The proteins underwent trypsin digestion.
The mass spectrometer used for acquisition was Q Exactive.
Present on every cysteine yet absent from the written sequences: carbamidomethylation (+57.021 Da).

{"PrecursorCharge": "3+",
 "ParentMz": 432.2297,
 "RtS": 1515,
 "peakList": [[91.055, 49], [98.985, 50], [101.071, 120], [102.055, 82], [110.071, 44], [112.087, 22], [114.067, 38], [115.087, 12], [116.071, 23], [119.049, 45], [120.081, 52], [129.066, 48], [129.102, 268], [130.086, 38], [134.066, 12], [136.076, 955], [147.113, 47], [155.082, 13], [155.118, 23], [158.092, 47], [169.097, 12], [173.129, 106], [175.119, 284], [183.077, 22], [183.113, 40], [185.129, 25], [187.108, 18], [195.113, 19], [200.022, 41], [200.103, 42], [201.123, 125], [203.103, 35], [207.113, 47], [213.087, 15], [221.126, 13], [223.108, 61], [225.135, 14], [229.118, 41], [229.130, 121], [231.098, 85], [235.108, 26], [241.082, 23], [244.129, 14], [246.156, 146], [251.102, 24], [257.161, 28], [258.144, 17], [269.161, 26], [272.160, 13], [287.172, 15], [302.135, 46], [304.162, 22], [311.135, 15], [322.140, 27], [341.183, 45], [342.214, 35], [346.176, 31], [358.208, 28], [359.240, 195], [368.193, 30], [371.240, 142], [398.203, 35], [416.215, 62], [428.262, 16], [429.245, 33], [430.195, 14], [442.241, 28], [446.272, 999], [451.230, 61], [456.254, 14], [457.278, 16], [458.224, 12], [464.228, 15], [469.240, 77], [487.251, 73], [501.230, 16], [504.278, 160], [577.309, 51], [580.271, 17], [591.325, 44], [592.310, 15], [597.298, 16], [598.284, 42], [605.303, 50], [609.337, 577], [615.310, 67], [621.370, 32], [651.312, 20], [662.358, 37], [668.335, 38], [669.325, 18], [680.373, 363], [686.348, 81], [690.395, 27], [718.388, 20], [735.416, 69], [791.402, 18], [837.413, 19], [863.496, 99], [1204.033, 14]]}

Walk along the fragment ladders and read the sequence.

A neutral mass of 1293.667 Da follows from the precursor at m/z 432.2297 with charge 3+.

y ions in order from the C-terminus, measured from water plus a proton (19.018):
y1 175.119: +156.101 = R
y2 246.156: +71.037 = A
y3 359.240: +113.084 = L/I
y4 446.272: +87.032 = S
y5 609.337: +163.065 = Y
y6 680.373: +71.036 = A
Step from the last y ion to MH+: 614.30 = unidentified residues

b series | from N-terminus | start H+ (1.007):
b ion 287.172: +286.165 = unidentified residues
b ion 416.215: +129.043 = E
b ion 487.251: +71.036 = A
b ion 615.310: +128.059 = Q
b ion 686.348: +71.038 = A

That gives [286.165]EAQAYSLAR; these steps do not settle the rest. L = Leu or Ile.

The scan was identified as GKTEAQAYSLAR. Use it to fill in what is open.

Gap 286.165 -> GKT (286.164)
The whole peptide comes to 1293.668 Da, against 1293.667 measured.

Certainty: 98%
Explained peaks: 446.272 y4, 136.076 imm. Y, 609.337 y5, 680.373 y6, 175.119 y1, 359.240 y3, 246.156 y2, 201.123 int SL, 229.130 y2-NH3, 101.071 imm. Q, 173.129 int SL-CO, 231.098 int TE, 102.055 imm. E, 686.348 b7, 469.240 b5-H2O, 487.251 b5, 615.310 b6, 416.215 b4, 223.108 int YS-CO, 158.092 y1-NH3, 207.113 int AY-CO, 302.135 int TEA, 591.325 y5-H2O, 200.103 int AQ, 598.284 b6-NH3, 183.113 int SL-H2O, 668.335 b7-H2O, 662.358 y6-H2O, 398.203 b4-H2O, 342.214 y3-NH3, 203.103 int TE-CO, 429.245 y4-NH3, 322.140 int AYS, 235.108 int AY, 269.161 b3-H2O, 185.129 int LA, 251.102 int YS, 112.087 imm. R-NH3, 669.325 b7-NH3, 791.402 y7-NH3, 597.298 b6-H2O, 428.262 y4-H2O, 287.172 b3, 592.310 y5-NH3, 213.087 int TE-H2O, 430.195 int TEAQ, 244.129 b5 2+, 272.160 int SLA, 169.097 b2-NH3